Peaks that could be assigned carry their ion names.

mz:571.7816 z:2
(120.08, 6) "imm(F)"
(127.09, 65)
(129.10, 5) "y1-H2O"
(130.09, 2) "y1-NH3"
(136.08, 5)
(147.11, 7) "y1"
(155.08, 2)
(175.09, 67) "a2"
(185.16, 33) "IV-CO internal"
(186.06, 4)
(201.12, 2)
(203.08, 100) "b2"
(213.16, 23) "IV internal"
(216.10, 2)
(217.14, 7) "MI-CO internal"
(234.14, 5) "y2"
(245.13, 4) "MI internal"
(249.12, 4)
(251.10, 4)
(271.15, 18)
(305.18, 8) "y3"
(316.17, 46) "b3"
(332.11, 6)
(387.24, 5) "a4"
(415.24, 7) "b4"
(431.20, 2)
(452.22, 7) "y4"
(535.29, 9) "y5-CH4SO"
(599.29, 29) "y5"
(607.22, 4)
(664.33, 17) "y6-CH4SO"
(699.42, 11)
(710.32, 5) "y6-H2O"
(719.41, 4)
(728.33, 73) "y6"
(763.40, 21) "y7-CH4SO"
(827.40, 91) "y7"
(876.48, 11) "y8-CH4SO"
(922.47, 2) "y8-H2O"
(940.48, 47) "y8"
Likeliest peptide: AMIVEFM[+15.9949]ASK (0.99)
Mods: oxidation on M7 | Elemental formula: C50H83N11O15S2 | Monoisotopic mass: 1141.5512 Da | Mass error: -2.2 ppm | Bond coverage: 8 of 9 | Source protein: DNA-binding protein SMUBP-2 (IGHMBP2, P38935) | Species: Homo sapiens | Observed mass: 1141.549 Da | Order taken from the database: A1-M2

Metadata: Species sampled: Homo sapiens. The sample was digested using trypsin. Which fragmentation method? HCD.